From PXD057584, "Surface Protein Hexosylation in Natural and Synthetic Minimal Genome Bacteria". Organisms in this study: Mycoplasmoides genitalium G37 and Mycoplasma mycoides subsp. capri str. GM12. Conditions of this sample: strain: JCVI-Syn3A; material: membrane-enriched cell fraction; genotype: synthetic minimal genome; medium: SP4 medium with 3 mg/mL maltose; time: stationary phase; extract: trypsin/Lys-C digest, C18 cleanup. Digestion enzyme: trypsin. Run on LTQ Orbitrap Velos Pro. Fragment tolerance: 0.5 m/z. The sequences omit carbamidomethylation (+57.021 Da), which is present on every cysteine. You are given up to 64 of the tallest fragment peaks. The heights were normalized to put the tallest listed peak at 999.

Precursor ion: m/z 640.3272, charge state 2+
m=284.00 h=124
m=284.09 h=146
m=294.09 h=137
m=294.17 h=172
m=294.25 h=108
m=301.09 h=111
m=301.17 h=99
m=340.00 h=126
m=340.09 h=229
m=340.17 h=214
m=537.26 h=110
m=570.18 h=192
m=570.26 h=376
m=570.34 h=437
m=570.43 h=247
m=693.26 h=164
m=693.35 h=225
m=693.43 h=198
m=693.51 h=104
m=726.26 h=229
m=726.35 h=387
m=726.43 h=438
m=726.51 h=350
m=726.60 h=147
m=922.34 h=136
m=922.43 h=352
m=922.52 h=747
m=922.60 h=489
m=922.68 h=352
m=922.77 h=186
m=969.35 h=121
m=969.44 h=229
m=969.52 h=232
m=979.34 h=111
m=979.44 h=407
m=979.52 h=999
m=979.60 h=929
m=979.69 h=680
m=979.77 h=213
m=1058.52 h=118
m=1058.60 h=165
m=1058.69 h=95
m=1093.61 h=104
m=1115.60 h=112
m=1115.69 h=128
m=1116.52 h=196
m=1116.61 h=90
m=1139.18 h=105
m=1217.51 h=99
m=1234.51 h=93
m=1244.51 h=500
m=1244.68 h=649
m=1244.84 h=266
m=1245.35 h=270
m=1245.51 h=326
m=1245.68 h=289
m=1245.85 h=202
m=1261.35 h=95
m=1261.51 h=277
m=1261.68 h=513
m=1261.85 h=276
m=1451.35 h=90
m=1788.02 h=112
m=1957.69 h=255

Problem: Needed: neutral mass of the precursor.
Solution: 1278.640 Da, obtained as 2 × (m/z − 1.00728).

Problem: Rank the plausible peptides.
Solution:
- WNGPVGVFEFK (almost certain)

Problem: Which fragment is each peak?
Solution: 979.52 y9, 922.52 y8, 726.43 y6, 570.34 y4, 969.52 b9-NH3, 340.09 b3-H2O, 693.35 b7-NH3, 1116.52 b10-NH3, 294.17 y2, 284.09 b2-NH3, 1115.69 b10-H2O, 301.09 b2, 537.26 b5-NH3, 1093.61 y10

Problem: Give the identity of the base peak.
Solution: m/z 979.52, ion y9, the last 9 residues (GPVGVFEFK), charge 1+.

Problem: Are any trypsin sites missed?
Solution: None were missed.

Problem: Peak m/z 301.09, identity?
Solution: The signal at m/z 301.09 corresponds to b2, namely the first 2 residues (WN), charge 1+.

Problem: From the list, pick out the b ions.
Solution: b2.